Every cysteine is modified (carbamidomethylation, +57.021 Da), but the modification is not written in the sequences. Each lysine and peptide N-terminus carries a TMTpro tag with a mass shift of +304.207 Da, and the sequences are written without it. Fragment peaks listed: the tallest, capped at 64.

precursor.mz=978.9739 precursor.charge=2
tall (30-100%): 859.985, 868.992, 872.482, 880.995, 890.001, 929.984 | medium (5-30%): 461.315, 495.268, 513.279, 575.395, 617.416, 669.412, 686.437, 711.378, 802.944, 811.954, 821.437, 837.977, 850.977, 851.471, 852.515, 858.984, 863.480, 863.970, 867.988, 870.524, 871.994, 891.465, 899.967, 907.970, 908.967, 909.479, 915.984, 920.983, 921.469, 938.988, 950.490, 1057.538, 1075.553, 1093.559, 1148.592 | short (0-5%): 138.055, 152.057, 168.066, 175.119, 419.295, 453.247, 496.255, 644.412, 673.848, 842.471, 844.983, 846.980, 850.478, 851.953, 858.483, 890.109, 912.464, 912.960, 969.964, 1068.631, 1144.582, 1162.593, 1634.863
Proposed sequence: RRS[Phospho]PS[Phospho]PTPTPGPSR
Confidence in the match: 90%
Also possible: RRS[Phospho]PSPT[Phospho]PTPGPSR (5%)
Share of listed intensity explained: 26% | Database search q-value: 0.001 | Protein match: Histone H3-like centromeric protein A (CENPA, P49450) | Order taken from the database: S3-S5, P6-T7, P8-T9, P10-S13
Annotation, taking the likeliest candidate: 175.119 y1; 461.315 b1; 495.268 y5-H2O; 496.255 y5-NH3; 513.279 y5; 617.416 b2; 673.848 b9-H3PO4(2+); 686.437 b3-H3PO4; 711.378 y7; 891.465 y9-H2O; 909.479 y9; 929.984 prec-H3PO4(2+); 950.490 b5-H3PO4; 969.964 prec-H2O(2+); 1075.553 y11-H3PO4; 1148.592 b7-H3PO4

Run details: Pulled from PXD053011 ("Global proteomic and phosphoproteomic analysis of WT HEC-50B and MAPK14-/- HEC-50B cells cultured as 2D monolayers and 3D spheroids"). Taxonomy: Homo sapiens. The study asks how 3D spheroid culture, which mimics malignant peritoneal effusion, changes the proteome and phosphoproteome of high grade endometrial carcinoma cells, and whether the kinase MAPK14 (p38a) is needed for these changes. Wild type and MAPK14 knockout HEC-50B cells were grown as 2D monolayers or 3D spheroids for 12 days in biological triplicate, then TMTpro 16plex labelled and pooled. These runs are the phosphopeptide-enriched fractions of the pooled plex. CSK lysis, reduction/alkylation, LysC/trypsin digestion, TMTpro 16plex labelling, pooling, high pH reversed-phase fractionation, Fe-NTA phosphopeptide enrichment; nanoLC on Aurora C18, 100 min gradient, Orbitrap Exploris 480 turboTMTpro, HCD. Conditions of this sample: strain: HEC-50B; material: cells; time: 12 days culture; extract: phosphopeptides (Fe-NTA enrichment); mixed conditions: wild type and MAPK14 knockout, 2D monolayer and 3D spheroid; fraction: 4. The sample was digested using trypsin. MS/MS on Orbitrap Exploris 480, fragmentation by HCD.